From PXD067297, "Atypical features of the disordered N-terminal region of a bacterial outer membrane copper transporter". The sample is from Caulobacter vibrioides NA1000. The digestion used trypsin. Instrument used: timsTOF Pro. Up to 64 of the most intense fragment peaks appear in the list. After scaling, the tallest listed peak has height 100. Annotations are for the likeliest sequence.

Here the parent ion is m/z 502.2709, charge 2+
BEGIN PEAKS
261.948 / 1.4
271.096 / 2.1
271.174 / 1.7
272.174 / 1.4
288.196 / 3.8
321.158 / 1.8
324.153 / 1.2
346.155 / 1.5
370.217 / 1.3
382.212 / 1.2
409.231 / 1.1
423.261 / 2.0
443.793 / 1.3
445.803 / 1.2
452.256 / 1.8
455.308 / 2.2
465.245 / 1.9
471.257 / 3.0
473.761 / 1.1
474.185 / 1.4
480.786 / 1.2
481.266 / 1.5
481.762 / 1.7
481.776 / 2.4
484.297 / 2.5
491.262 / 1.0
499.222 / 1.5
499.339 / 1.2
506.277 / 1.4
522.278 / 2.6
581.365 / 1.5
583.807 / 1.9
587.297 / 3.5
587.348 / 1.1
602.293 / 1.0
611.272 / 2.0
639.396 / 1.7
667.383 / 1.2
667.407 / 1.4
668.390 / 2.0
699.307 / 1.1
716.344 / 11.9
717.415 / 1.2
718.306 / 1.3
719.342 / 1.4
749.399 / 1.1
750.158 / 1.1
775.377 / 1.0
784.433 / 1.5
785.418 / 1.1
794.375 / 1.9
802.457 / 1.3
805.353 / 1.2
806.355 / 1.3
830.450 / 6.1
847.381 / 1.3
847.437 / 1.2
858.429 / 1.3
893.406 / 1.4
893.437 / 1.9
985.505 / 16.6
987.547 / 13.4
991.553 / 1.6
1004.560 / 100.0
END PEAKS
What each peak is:
| m/z | ion |
|---|---|
| 587.348 | y5 |
| 847.437 | y7 +ME |
| 587.297 | b5 |
| 716.344 | b6 +E |
| 271.174 | y2-NH3 |
| 471.257 | y4-NH3 |
| 699.307 | b6-NH3 |
Leading candidate: RMEVAELR
Certainty: 0.90
Chemical formula: C41H74N14O13S | Monoisotopic mass: 1002.5280 Da | Error: -0.8 ppm | Protein: Uncharacterized protein (CCNA_02030, A0A0H3C9N2) | Organism: Caulobacter vibrioides | Measured neutral mass: 1002.527 Da | Order taken from the database: M2-E3, V4-A5, L7-R8